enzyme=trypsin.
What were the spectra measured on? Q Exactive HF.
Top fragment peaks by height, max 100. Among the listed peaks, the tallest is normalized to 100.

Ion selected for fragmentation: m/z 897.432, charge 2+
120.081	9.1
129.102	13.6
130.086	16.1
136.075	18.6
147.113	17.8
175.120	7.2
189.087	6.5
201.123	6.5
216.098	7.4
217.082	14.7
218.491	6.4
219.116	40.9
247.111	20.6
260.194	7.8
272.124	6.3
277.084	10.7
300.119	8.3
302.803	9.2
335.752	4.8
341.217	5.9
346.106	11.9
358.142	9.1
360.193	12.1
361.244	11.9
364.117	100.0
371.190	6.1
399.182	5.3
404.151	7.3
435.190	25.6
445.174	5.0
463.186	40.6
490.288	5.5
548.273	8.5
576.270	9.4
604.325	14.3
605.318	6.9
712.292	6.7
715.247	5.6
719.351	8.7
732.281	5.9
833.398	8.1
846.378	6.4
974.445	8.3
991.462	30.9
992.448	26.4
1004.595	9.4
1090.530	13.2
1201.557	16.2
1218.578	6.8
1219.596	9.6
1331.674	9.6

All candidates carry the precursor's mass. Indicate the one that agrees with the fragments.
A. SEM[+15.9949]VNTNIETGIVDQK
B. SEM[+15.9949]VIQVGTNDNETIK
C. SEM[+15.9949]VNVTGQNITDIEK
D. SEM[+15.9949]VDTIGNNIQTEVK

SEM[+15.9949]VIQVGTNDNETIK (B).

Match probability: 99%
Peak assignments: 147.113 y1, 260.194 y2, 361.244 y3, 490.288 y4, 604.325 y5, 719.351 y6, 833.398 y7, 991.462 y9, 1090.530 y10, 1218.578 y11, 1331.674 y12, 217.082 b2, 364.117 b3, 463.186 b4, 576.270 b5, 129.102 y1-H2O, 130.086 y1-NH3, 974.445 y9-NH3, 1201.557 y11-NH3, 300.119 b3-CH4SO, 346.106 b3-H2O, 445.174 b4-H2O, 189.087 a2, 435.190 a4, 548.273 a5, 216.098 internal TN, 219.116 internal M[+15.9949]V-CO, 247.111 internal M[+15.9949]V, 277.084 internal EM[+15.9949], 341.217 internal VIQ, 360.193 internal M[+15.9949]VI